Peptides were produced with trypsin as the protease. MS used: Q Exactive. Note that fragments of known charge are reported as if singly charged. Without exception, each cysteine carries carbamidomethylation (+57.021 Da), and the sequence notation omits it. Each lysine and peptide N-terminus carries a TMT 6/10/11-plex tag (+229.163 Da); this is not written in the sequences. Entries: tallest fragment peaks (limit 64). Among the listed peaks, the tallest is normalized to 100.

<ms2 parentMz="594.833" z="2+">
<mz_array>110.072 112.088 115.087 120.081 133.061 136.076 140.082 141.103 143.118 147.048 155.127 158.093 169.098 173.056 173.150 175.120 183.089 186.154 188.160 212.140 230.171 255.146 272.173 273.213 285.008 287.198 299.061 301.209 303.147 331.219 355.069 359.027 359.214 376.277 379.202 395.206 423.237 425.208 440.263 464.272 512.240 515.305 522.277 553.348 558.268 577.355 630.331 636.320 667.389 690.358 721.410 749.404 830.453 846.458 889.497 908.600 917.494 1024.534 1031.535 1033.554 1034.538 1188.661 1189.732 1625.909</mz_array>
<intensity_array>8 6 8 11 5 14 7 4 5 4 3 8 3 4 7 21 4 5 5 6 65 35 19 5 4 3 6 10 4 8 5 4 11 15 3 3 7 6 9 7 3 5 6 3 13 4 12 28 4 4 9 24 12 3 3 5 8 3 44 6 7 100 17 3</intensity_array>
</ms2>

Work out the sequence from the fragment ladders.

Taking the precursor at m/z 594.833 with its charge of 2+, we get a neutral mass of 1187.651 Da.

Take water plus a proton (19.018) as the start and read the y series from the C-terminus:
y1 175.120: +156.102 = R
y2 272.173: +97.053 = P
y4 440.263: +168.090 = a gap (could be A + P, in either order)
y5 553.348: +113.085 = L/I
y6 667.389: +114.041 = N
y7 830.453: +163.064 = Y
Last y -> MH+ (whole peptide): 358.21 = tentatively E, after taking off the terminal +229.16

Here is the b series, read from the N-terminus and starting from a proton (1.007):
b1 359.214: +358.207 = tentatively E, after taking off the terminal +229.16
b2 522.277: +163.063 = Y
b3 636.320: +114.043 = N
b4 749.404: +113.084 = L/I
b5 846.458: +97.054 = P
b6 917.494: +71.036 = A
The last b ion falls 253.15 short of MH+ minus water, which corresponds to a gap (could be P + R, in either order)

Sequence with mass gaps: [358.207]YNLPAPR. L is written for L/I.

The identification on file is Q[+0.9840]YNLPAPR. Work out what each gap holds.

[+229.1629]-Q[+0.9840] weighs 358.206, for the gap of 358.207.
Total: 1187.650 Da calculated, 1187.651 Da from the precursor.

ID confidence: confident, 99%
Matched peaks:
| m/z | ion |
|---|---|
| 1188.66 | p |
| 230.17 | intact tag |
| 255.15 | y2-NH3 |
| 636.32 | b3 |
| 749.40 | b4 |
| 175.12 | y1 |
| 272.17 | y2 |
| 136.08 | Y immonium |
| 830.45 | y7 |
| 359.21 | b1 |
| 440.26 | y4 |
| 721.41 | a4 |
| 331.22 | a1 |
| 158.09 | y1-NH3 |
| 917.49 | b6 |
| 423.24 | y4-NH3 |
| 522.28 | b2 |
| 112.09 | R-NH3 immonium |
| 667.39 | y6 |
| 846.46 | b5 |
| 889.50 | a6 |
| 553.35 | y5 |